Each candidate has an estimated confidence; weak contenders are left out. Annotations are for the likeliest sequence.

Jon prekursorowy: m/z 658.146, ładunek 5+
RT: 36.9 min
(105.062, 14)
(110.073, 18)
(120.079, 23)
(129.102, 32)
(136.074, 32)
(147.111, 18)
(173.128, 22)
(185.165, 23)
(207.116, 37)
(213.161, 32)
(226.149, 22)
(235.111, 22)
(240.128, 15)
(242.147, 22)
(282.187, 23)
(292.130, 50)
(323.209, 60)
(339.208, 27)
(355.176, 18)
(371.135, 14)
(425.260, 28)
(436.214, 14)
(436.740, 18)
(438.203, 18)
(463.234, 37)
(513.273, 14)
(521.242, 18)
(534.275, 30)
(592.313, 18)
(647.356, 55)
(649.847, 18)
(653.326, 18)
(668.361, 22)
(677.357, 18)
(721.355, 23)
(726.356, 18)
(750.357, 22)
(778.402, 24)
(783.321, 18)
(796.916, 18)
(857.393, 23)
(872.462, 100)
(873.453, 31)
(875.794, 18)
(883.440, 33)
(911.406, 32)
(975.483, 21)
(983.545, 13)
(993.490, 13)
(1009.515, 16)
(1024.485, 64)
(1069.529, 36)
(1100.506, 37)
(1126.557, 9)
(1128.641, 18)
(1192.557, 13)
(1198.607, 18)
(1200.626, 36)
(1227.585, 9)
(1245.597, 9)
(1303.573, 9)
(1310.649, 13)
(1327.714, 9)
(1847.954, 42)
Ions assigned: 147.111: y1 +K; 463.234: y4 +C(+57.02)GV; 534.275: y5 +A; 647.356: y6 +I; 872.462: y8 +PQ; 436.740: y8(2+); 1128.641: y10 +QK; 1327.714: y12 +QA; 796.916: y14(2+) +HQ; 1847.954: y17 +PAS; 875.794: y25(3+); 213.161: b2 +VL; 129.102: y1-H2O; 983.545: y9-NH3; 185.165: a2; 323.209: internal PPK; 110.073: imm H; 120.079: imm F
Call: VLSFTNPPKPDAATPASHQQAQKPQIAC(+57.02)GVK
Conf.: 0.90
Runners-up: none in contention
PTMs: carbamidomethylation on C28; Chemical formula: C144H232N42O44S; Share of listed intensity explained: 35%; Bonds covered: 11 of 30; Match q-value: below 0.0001; Observed mass: 3285.694 Da; Order not fixed by the main ion series: V1-L2, S3-N6, P7-T14, P15-S17, H18-Q19, Q20-A21, Q22-K23, P24-Q25, C28-V30

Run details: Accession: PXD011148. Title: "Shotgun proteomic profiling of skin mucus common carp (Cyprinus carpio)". organism=Cyprinus carpio. Sample conditions: material: skin mucus; treatment: Ichthyophthirius multifiliis exposure by cohabitation; time: 9 days post-exposure; group: exposed 9 days. The proteins underwent trypsin digestion. Instrument: TripleTOF 5600.